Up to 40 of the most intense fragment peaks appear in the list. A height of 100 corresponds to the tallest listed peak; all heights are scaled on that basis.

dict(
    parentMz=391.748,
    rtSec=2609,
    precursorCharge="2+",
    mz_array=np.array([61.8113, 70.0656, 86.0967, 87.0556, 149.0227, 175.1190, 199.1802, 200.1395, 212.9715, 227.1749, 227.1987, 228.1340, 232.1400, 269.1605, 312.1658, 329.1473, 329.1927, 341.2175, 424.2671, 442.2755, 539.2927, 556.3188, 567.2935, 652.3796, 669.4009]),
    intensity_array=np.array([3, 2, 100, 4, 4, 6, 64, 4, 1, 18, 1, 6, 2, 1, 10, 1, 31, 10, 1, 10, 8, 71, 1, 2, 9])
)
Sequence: LLNLPGR [high]
Elemental formula: C35H63N11O9; Intensity explained: 97%; Bonds covered: 6 of 6; Measured neutral mass: 781.481 Da; Stretches of unproven order: none
Fragment ions: 175.12 y1; 232.14 y2; 329.19 y3; 442.28 y4; 556.32 y5; 669.40 y6; 227.17 b2; 341.22 b3; 312.17 y3-17; 424.27 y4-18; 539.29 y5-17; 652.38 y6-17; 199.18 a2; 200.14 internal LN-28; 228.13 internal LN; 70.07 imm P; 86.10 imm L/I; 87.06 imm N

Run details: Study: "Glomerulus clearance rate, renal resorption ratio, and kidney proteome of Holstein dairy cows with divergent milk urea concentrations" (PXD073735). The sample was taken from Bos taurus. The sample: strain: German Holstein; material: kidney cortex and medulla; medium: total mixed ration, 15% crude protein. Cleavage enzyme: trypsin. Acquired on Q Exactive HF.